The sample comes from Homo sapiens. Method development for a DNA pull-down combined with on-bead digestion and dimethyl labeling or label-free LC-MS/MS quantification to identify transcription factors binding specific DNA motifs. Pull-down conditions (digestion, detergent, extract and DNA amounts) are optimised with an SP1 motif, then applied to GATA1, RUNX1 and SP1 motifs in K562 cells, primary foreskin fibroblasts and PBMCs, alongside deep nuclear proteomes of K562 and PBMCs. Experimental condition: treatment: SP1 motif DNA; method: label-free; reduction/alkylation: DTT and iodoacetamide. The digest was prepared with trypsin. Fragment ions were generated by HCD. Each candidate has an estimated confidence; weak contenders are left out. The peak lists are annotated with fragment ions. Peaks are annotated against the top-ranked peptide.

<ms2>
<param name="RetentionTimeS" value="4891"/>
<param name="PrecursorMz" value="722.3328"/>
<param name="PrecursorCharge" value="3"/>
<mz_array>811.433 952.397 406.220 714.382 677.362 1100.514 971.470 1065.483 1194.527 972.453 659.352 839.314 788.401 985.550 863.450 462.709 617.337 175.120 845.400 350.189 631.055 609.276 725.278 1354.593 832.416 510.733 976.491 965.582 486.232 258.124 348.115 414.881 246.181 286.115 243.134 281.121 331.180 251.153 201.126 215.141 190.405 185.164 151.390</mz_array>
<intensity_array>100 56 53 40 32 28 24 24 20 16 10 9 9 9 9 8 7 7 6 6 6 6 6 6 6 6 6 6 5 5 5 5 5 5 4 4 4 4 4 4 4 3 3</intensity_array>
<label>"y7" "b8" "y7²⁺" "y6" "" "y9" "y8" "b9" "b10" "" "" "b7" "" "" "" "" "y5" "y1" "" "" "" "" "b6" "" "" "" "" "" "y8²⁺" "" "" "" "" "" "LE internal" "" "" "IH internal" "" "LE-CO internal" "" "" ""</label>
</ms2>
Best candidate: N[Deamidated]DIHEDNLLEC[Carbamidomethyl]PPEELAR
Probability: 0.85
Other contenders: NDIHEDN[Deamidated]LLEC[Carbamidomethyl]PPEELAR [0.10]
Modified residues: deamidation on N1 and carbamidomethylation on C11 | Explained intensity: 67%